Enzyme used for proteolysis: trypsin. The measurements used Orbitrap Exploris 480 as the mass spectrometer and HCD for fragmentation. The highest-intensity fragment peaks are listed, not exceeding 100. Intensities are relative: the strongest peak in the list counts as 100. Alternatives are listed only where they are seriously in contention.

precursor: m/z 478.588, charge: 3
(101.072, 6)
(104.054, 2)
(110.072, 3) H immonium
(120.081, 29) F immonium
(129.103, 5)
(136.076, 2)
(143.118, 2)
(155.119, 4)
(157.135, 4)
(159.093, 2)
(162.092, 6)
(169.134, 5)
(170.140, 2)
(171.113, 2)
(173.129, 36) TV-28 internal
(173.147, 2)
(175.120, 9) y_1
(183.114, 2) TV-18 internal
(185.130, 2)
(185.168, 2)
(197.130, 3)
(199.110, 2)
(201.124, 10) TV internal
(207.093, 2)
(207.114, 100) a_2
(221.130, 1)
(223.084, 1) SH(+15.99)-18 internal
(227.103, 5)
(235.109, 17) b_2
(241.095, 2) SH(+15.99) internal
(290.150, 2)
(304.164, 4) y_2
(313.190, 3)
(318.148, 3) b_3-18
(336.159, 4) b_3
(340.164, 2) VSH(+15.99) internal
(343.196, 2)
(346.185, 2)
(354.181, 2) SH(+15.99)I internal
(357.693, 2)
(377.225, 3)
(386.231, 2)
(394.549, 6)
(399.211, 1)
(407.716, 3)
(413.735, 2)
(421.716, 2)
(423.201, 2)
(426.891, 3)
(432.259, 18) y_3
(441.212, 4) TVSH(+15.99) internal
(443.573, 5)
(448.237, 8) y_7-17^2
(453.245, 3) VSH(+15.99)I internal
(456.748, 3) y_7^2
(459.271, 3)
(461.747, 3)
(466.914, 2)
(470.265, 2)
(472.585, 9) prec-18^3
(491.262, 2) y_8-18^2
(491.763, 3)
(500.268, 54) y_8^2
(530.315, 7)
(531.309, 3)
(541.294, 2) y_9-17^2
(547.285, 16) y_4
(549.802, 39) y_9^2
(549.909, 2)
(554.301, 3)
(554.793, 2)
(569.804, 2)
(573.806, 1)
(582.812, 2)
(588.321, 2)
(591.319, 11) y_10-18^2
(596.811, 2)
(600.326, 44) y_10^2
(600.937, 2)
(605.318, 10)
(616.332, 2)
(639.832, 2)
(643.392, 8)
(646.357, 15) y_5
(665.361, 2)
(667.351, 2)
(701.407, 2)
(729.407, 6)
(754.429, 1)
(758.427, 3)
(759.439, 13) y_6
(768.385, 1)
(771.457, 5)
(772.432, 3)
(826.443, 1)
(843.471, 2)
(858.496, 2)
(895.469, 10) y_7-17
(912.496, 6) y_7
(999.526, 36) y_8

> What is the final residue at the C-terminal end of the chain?
Arginine [R].

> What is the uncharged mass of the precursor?
By the relation M = (m/z − 1.00728) × 3, M is 1432.742 Da.

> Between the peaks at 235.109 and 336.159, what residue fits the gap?
A residue mass of 101.048, that of threonine (T), matches the observed gap of 101.050.

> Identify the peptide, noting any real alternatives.
SFTVSH(+15.99)IVDKER - 0.90

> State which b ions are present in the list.
b2 and b3.

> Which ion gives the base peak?
The peak at m/z 207.114 is assigned to a_2, which represents the first 2 residues (SF), charge 1+, minus CO.